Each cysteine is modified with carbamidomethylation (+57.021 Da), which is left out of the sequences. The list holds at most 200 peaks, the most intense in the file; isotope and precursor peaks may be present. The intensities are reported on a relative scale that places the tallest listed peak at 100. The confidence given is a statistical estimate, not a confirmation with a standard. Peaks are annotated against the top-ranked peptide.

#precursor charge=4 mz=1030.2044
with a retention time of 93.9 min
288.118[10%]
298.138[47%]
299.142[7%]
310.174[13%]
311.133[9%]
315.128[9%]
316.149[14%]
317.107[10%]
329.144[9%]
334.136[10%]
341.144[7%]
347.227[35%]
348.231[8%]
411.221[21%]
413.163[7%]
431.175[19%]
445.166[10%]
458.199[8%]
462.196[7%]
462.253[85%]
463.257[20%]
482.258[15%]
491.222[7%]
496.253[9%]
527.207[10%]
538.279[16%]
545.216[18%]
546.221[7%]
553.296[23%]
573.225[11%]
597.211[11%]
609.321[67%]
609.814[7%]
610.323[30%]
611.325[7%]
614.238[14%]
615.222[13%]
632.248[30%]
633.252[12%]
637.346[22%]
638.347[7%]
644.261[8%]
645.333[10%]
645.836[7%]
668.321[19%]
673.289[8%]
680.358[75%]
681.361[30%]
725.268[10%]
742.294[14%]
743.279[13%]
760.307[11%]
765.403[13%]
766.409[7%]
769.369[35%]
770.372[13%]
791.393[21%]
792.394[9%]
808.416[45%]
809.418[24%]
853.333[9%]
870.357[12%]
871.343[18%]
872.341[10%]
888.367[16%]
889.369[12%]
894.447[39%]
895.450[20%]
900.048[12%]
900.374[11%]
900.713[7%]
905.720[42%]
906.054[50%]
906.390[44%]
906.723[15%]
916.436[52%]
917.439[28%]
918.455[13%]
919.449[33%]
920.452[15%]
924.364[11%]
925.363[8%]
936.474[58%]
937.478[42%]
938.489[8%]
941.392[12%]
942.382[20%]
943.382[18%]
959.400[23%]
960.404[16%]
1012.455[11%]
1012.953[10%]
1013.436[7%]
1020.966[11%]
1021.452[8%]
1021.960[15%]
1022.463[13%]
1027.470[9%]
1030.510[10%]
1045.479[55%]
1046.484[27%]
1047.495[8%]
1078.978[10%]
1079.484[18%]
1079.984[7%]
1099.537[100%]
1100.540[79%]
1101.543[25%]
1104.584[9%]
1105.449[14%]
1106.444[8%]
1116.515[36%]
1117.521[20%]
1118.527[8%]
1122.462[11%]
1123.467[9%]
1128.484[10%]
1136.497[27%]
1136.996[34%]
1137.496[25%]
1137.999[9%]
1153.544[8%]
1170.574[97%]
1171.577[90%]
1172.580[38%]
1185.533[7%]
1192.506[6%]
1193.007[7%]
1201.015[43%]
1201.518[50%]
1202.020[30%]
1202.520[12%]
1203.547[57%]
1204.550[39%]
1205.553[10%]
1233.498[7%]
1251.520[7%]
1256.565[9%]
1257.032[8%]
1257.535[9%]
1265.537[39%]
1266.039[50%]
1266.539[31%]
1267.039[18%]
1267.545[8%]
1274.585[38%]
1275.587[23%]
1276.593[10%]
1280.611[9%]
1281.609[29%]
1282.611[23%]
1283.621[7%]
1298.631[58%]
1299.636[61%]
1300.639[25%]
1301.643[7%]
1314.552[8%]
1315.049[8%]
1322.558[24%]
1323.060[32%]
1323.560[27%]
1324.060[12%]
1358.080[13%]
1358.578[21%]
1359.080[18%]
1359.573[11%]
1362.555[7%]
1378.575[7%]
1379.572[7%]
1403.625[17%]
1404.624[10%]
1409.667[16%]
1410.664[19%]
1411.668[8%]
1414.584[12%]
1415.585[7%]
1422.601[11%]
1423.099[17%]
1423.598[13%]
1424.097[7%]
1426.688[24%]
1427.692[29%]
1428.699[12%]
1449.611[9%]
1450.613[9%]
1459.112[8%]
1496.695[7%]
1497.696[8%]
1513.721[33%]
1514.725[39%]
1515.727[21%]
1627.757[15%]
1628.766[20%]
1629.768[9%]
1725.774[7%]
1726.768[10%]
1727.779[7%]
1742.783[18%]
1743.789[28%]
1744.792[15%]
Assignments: 310.174 -> y(2) +YK, 411.221 -> y(3) +T, 482.258 -> y(4) +A, 553.296 -> y(5) +A, 668.321 -> y(6) +D, 769.369 -> y(7) +T, 916.436 -> y(8) +F, 1045.479 -> y(9) +E, 1116.515 -> y(10) +A, 1203.547 -> y(11) +S, 1274.585 -> y(12) +A, 1403.625 -> y(13) +E, 538.279 -> b(5), 637.346 -> b(6) +V, 765.403 -> b(7) +Q, 894.447 -> b(8) +E, 496.253 -> b(9)²⁺ +P, 1104.584 -> b(10) +L, 609.814 -> b(11)²⁺ +N, 645.333 -> b(12)²⁺ +A, 1021.960 -> b(18)²⁺, 1078.978 -> b(19)²⁺ +N, 1136.497 -> b(20)²⁺ +D, 1201.015 -> b(21)²⁺ +E, 1265.537 -> b(22)²⁺ +E, 1322.558 -> b(23)²⁺ +N, 1358.080 -> b(24)²⁺ +A, 905.720 -> b(24)³⁺, 1422.601 -> b(25)²⁺ +E, 1027.470 -> y(9)-H2O, 1185.533 -> y(11)-H2O, 1256.565 -> y(12)-H2O, 1514.725 -> b(14)-H2O, 1192.506 -> b(21)-NH3²⁺, 1257.032 -> b(22)-NH3²⁺, 1449.611 -> b(26)-NH3²⁺, 288.118 -> int. EAS, 315.128 -> int. NAE, 638.347 -> b(6) iso1, 645.836 -> b(12)²⁺ iso1, 766.409 -> b(7) iso1, 770.372 -> y(7) iso1, 895.450 -> b(8) iso1, 906.054 -> b(24)³⁺ iso1, 906.390 -> b(24)³⁺ iso2, 906.723 -> b(24)³⁺ iso3, 917.439 -> y(8) iso1, 1022.463 -> b(18)²⁺ iso1, 1046.484 -> y(9) iso1, 1047.495 -> y(9) iso2, 1079.484 -> b(19)²⁺ iso1, 1079.984 -> b(19)²⁺ iso2, 1117.521 -> y(10) iso1, 1118.527 -> y(10) iso2, 1136.996 -> b(20)²⁺ iso1, 1137.496 -> b(20)²⁺ iso2, 1137.999 -> b(20)²⁺ iso3, 1193.007 -> b(21)-NH3²⁺ iso1, 1201.518 -> b(21)²⁺ iso1, 1202.020 -> b(21)²⁺ iso2, 1202.520 -> b(21)²⁺ iso3, 1204.550 -> y(11) iso1, 1205.553 -> y(11) iso2, 1257.535 -> b(22)-NH3²⁺ iso1, 1266.039 -> b(22)²⁺ iso1, 1266.539 -> b(22)²⁺ iso2, 1267.039 -> b(22)²⁺ iso3, 1275.587 -> y(12) iso1, 1276.593 -> y(12) iso2, 1323.060 -> b(23)²⁺ iso1, 1323.560 -> b(23)²⁺ iso2, 1324.060 -> b(23)²⁺ iso3, 1358.578 -> b(24)²⁺ iso1, 1359.080 -> b(24)²⁺ iso2, 1359.573 -> b(24)²⁺ iso3, 1404.624 -> y(13) iso1, 1423.099 -> b(25)²⁺ iso1, 1423.598 -> b(25)²⁺ iso2, 1424.097 -> b(25)²⁺ iso3, 1515.727 -> b(14)-H2O iso1
Sequence: VMVAHVQEPLNAENEHDENDEENAEASAEFTDAATYK (prob. 99%)
Elemental formula: C172H257N47O69S
Matched intensity: 42%
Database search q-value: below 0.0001
Source protein: Moesin a (MSN, A0A671WQX7)
Neutral mass: 4116.788 Da

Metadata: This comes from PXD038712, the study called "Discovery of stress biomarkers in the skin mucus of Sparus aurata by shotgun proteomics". The sample material stems from Sparus aurata. The digestion used trypsin. The measurements were made on Q Exactive.